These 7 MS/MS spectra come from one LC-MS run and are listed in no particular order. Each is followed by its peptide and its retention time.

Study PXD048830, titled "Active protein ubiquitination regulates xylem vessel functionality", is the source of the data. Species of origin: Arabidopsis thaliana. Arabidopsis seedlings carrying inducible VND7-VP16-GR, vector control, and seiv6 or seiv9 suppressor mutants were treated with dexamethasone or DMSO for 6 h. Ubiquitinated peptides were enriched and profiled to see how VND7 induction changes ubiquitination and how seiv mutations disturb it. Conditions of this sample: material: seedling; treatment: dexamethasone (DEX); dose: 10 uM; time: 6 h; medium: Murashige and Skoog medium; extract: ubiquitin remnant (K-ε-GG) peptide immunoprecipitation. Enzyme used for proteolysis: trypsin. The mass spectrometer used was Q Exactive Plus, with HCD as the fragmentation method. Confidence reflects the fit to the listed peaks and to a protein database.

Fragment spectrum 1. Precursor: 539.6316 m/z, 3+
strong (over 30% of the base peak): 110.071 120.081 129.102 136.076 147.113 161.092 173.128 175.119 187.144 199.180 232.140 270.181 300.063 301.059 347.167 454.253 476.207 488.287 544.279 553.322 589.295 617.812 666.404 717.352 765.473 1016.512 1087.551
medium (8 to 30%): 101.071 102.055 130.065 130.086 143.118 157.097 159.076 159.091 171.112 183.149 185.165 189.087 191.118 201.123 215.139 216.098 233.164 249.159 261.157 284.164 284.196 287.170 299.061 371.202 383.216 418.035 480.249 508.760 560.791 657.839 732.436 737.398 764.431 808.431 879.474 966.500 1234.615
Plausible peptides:
- RLIFAGK(gg)QLEDGR (confidence 0.99)
Assignments:
| m/z | ion |
|---|---|
| 120.081 | F immonium |
| 232.140 | y2 |
| 617.812 | y10(2+) |
| 717.352 | y6 |
| 589.295 | y5 |
| 476.207 | y4 |
| 1016.512 | y8 |
| 175.119 | y1 |
| 347.167 | y3 |
| 1087.551 | y9 |
| 544.279 | y9(2+) |
| 508.760 | y8(2+) |
| 101.071 | Q immonium |
| 371.202 | internal-AGK(gg) |
| 1234.615 | y10 |
| 480.249 | y7(2+) |
| 102.055 | E immonium |
RT: 61.7 min

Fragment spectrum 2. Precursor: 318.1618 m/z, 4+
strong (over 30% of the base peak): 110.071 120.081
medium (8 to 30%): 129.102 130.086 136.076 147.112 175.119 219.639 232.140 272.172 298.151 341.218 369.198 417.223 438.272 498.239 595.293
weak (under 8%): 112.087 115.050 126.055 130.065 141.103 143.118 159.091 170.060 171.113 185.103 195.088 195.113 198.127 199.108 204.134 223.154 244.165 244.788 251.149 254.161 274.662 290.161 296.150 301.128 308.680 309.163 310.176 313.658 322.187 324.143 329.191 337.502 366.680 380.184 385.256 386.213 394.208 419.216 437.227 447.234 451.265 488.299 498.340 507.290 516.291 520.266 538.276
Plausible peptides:
- HWLTHPEHGR (confidence 0.99)
Assignments:
| m/z | ion |
|---|---|
| 110.071 | H immonium |
| 232.140 | y2 |
| 298.151 | y5(2+) |
| 175.119 | y1 |
| 369.198 | y3 |
| 595.293 | y5 |
| 498.239 | y4 |
| 324.143 | b2 |
| 159.091 | W immonium |
| 520.266 | b4-18 |
| 419.216 | b3-18 |
| 366.680 | y6(2+) |
| 185.103 | y3(2+) |
| 437.227 | b3 |
| 313.658 | precursor-18(4+) |
| 296.150 | a2 |
| 112.087 | R-17 immonium |
| 538.276 | b4 |
| 195.088 | internal-HG |
| 244.788 | y6(3+) |
RT: 10.4 min

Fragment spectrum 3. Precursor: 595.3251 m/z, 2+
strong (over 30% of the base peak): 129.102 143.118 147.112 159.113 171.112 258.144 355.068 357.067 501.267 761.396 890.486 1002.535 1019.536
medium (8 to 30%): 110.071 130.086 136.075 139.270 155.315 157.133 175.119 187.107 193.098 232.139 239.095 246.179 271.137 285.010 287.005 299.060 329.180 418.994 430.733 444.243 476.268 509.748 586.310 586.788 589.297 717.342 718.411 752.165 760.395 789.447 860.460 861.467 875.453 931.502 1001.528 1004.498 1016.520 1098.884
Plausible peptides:
- AVETAK(gg)TEVK (confidence 0.99)
Assignments:
| m/z | ion |
|---|---|
| 143.118 | a2 |
| 1019.536 | y8 |
| 171.112 | b2 |
| 129.102 | y1-18 |
| 890.486 | y7 |
| 501.267 | y8-18(2+) |
| 147.112 | y1 |
| 789.447 | y6 |
| 246.179 | y2 |
| 718.411 | y5 |
| 1001.528 | y8-18 |
| 130.086 | y1-17 |
| 586.310 | precursor-18(2+) |
| 476.268 | y4 |
RT: 7.4 min

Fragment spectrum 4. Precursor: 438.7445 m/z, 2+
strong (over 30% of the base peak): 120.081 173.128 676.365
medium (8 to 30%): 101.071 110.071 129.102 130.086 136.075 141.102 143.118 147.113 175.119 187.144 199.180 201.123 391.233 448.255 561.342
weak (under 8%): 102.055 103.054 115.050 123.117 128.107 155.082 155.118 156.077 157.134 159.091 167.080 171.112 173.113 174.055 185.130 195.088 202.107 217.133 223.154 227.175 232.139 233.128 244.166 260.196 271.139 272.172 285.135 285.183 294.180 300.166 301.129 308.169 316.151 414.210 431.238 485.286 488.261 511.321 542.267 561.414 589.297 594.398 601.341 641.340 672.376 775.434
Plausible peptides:
- TVDLGPFK (confidence 0.99)
Assignments:
| m/z | ion |
|---|---|
| 173.128 | a2 |
| 676.365 | y6 |
| 120.081 | F immonium |
| 129.102 | y1-18 |
| 201.123 | b2 |
| 147.113 | y1 |
| 448.255 | y4 |
| 561.342 | y5 |
| 143.118 | internal-LG-28 |
| 130.086 | y1-17 |
| 391.233 | y3 |
| 316.151 | b3 |
| 775.434 | y7 |
| 294.180 | y2 |
| 171.112 | internal-LG |
| 155.082 | internal-GP |
RT: 50.0 min

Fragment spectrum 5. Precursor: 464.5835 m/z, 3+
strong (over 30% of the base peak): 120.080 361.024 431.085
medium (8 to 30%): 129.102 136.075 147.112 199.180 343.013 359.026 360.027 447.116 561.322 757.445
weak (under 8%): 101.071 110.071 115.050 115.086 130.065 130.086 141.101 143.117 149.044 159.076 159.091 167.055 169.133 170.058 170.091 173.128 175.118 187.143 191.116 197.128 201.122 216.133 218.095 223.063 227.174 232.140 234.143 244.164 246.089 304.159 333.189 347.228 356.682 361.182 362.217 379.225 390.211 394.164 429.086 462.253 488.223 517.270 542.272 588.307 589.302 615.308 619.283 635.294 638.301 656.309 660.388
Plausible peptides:
- NMK(gg)FPVVDLSK (confidence 0.99)
Assignments:
| m/z | ion |
|---|---|
| 120.080 | F immonium |
| 561.322 | y5 |
| 129.102 | y1-18 |
| 147.112 | y1 |
| 757.445 | y7 |
| 462.253 | y4 |
| 379.225 | y7(2+) |
| 234.143 | y2 |
| 347.228 | y3 |
| 130.086 | y1-17 |
| 660.388 | y6 |
| 218.095 | a2 |
| 488.223 | b3 |
| 635.294 | b4 |
| 246.089 | b2 |
| 216.133 | y2-18 |
RT: 63.4 min

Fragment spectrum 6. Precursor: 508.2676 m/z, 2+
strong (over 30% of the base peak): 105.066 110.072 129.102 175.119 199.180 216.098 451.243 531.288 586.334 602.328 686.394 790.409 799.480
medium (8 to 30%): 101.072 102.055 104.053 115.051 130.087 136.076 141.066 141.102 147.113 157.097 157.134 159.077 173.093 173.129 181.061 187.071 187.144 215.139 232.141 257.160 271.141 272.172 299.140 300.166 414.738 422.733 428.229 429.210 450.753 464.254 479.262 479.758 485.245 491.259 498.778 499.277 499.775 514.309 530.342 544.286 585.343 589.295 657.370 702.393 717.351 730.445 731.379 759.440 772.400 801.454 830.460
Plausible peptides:
- GGGK(gg)AGLADR (confidence 0.90)
- GGGK(gg)AGIADR (confidence 0.05)
Assignments under the best match:
| m/z | ion |
|---|---|
| 175.119 | y1 |
| 602.328 | y6 |
| 531.288 | y5 |
| 451.243 | y8(2+) |
| 479.758 | y9(2+) |
| 115.051 | b2 |
| 485.245 | b5 |
| 422.733 | y7(2+) |
RT: 6.3 min

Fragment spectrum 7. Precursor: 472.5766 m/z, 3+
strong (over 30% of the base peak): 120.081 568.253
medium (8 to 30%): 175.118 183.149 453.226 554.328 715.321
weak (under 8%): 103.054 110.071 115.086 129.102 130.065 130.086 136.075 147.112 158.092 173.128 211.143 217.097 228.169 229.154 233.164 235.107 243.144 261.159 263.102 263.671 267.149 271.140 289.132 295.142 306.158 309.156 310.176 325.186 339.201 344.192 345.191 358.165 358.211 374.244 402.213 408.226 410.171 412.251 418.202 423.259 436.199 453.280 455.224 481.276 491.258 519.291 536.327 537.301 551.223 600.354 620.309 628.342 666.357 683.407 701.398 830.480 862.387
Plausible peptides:
- TK(gg)PIFFDFMR (confidence 0.99)
Assignments:
| m/z | ion |
|---|---|
| 120.081 | F immonium |
| 568.253 | y4 |
| 453.226 | y3 |
| 715.321 | y5 |
| 554.328 | b4 |
| 183.149 | internal-PI-28 |
| 175.118 | y1 |
| 701.398 | b5 |
| 233.164 | internal-IF-28 |
| 344.192 | b2 |
| 263.102 | internal-FD |
| 306.158 | y2 |
| 862.387 | y6 |
| 211.143 | internal-PI |
| 289.132 | y2-17 |
| 235.107 | internal-FD-28 |
| 261.159 | internal-IF |
| 267.149 | internal-FF-28 |
| 537.301 | b4-17 |
| 358.211 | internal-PIF |
| 295.142 | internal-FF |
| 620.309 | internal-PIFFD |
| 158.092 | y1-17 |
| 453.280 | internal-K(gg)PI |
| 358.165 | y5(2+) |
| 410.171 | internal-FFD |
| 551.223 | y4-17 |
| 436.199 | y3-17 |
| 408.226 | internal-IFF |
RT: 79.3 min